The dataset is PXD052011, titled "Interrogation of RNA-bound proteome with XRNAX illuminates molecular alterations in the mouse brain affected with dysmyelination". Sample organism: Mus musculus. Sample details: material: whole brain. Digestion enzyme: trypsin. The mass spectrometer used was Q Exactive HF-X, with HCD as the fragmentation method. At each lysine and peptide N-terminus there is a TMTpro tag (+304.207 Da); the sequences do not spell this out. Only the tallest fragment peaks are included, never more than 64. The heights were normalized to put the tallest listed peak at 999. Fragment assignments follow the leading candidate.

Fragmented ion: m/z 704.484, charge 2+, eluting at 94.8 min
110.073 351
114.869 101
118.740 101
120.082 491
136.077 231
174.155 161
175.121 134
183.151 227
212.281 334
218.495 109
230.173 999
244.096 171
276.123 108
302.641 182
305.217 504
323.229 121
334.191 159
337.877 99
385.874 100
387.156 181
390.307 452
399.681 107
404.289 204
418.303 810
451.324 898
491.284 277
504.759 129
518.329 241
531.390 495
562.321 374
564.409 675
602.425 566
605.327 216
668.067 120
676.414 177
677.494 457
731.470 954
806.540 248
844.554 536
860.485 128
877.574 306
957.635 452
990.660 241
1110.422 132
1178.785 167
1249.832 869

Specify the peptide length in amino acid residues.
It has 7 residues.

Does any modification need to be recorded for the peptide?
No reportable modification.

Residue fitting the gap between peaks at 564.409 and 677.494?
Gap: 113.085 | Match: leucine or isoleucine (L/I) | Residue mass: 113.084

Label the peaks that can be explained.
ion	m/z
y1	451.32
y2	564.41
y3	677.49
y4	806.54
y5	877.57
y6	990.66
b1	418.30
b2	531.39
b3	602.43
b4	731.47
b5	844.55
b6	957.64
a1	390.31
intact tag	305.22

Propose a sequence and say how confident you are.
LLAEILK [99%]